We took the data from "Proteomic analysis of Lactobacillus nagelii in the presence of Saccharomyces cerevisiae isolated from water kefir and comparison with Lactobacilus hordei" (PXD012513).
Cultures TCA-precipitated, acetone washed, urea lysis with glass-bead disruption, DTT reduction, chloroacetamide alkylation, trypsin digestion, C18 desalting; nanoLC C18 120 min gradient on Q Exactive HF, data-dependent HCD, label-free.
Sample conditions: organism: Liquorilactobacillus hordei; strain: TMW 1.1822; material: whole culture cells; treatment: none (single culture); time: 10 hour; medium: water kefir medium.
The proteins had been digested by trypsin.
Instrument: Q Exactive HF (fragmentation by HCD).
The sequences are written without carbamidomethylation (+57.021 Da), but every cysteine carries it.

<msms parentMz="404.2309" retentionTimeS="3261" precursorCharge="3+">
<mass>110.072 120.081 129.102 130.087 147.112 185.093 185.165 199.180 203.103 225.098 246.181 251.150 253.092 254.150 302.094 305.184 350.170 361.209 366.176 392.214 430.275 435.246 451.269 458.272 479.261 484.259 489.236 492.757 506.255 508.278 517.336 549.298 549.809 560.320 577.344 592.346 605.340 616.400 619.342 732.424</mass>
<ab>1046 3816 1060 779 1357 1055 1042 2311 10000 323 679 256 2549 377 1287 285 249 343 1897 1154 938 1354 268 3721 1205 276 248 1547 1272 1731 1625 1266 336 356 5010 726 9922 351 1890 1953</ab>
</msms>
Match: LIDHLLNSGTK (confidence 0.99)
PTMs: none; Elemental formula: C53H91N15O17; Calculated monoisotopic mass: 1209.6717 Da; Mass error: -0.7 ppm; Share of listed intensity explained: 32%; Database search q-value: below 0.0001; Source protein: 4-hydroxy-tetrahydrodipicolinate synthase (dapA, A0A3S6QPS5); Residues: 30-40; Protein's organism: Liquorilactobacillus hordei; Neutral mass: 1209.671 Da
Explained peaks:
immonium H: 110.072
y1-H2O: 129.102
y1-NH3: 130.087
y1: 147.112
a2: 199.180
y3: 305.184
int IDH: 366.176
y4: 392.214
y8++: 435.246
a4: 451.269
b4: 479.261
y5-NH3: 489.236
y9++: 492.757
y5: 506.255
y10++: 549.298
b5: 592.346
y6: 619.342
y7: 732.424